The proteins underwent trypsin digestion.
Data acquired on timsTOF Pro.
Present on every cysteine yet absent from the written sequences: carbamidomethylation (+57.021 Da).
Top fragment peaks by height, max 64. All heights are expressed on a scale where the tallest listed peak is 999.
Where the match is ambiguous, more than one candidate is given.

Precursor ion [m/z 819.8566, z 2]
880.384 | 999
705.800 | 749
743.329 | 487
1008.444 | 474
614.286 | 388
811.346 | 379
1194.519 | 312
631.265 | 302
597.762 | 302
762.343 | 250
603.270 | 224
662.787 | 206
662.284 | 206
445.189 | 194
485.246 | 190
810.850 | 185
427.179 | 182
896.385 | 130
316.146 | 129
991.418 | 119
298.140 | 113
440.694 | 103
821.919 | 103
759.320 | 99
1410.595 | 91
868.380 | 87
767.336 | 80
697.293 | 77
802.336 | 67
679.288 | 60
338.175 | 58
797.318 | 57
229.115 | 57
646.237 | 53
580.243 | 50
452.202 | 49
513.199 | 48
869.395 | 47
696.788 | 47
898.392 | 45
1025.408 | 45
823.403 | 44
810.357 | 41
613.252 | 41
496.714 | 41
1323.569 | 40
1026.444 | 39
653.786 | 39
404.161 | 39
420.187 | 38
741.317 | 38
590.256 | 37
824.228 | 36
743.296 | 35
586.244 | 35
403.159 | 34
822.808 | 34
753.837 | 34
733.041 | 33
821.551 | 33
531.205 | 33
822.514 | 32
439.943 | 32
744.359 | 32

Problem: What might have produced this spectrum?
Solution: DISEWQHEEFYR
Match confidence: near certain

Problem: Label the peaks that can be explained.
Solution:
| m/z | ion |
|---|---|
| 880.384 | y6 |
| 705.800 | y10 2+ |
| 743.329 | y5 |
| 1008.444 | y7 |
| 614.286 | y4 |
| 811.346 | precursor-NH3 2+ |
| 1194.519 | y8 |
| 631.265 | b5 |
| 597.762 | y8 2+ |
| 762.343 | y11 2+ |
| 603.270 | a5 |
| 662.787 | y9 2+ M+1 |
| 662.284 | y9 2+ |
| 445.189 | b4 |
| 485.246 | y3 |
| 810.850 | precursor-H2O 2+ |
| 427.179 | b4-H2O |
| 896.385 | b7 |
| 316.146 | b3 |
| 991.418 | y7-NH3 |
| 298.140 | b3-H2O |
| 440.694 | y6 2+ |
| 759.320 | b6 |
| 1410.595 | y10 |
| 868.380 | a7 |
| 697.293 | y10-NH3 2+ |
| 338.175 | y2 |
| 229.115 | b2 |
| 452.202 | int WQH |
| 696.788 | y10-H2O 2+ |
| 613.252 | b5-H2O |
| 1323.569 | y9 |
| 741.317 | b6-H2O |
| 403.159 | int SEW |

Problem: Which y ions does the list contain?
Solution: y2, y3, y4, y5, y6, y7, y8, y9, y10 and y11.